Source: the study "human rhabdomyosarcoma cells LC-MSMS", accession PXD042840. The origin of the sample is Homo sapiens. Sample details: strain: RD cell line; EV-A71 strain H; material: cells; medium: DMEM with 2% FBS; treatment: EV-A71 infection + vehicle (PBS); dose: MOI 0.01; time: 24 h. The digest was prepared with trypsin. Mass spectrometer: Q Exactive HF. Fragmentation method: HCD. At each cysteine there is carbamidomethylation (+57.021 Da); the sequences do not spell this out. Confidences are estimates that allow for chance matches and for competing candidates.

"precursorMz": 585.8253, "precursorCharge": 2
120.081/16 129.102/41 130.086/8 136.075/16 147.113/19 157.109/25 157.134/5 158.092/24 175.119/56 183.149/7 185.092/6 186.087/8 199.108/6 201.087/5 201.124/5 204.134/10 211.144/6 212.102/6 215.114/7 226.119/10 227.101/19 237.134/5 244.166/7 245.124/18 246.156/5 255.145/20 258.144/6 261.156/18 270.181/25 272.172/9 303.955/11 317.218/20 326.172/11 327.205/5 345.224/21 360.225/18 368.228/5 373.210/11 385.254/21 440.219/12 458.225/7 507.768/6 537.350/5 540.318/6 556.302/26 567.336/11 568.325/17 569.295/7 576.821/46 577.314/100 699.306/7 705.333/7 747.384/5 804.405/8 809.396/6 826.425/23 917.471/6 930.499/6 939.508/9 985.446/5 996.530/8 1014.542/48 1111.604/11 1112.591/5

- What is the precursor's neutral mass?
  1169.636 Da, obtained as 2 × (m/z − 1.00728).

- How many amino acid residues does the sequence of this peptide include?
  10 residues long.

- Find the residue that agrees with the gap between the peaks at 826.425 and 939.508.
  The residue matching the gap of 113.083 is leucine or isoleucine (L/I), residue mass 113.084.

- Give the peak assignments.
  577.314 precursor-NH3^2+, 175.119 y1, 1014.542 y9, 576.821 precursor-H2O^2+, 157.109 y1-H2O, 158.092 y1-NH3, 826.425 b7, 345.224 y3, 939.508 b8, 804.405 y7, 996.530 b9, 215.114 y2-NH3, 183.149 internal PI-CO, 705.333 y6, 507.768 y9^2+, 211.144 internal PI, 809.396 b7-NH3, 237.134 b2-NH3, 537.350 b5

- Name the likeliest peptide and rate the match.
  RPIVACELGR, confident, 99%

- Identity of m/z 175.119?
  At m/z 175.119: y1, corresponding to the last residue (R), charge 1+.

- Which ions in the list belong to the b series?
  b5, b7, b8 and b9.

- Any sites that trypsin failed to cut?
  The peptide contains none.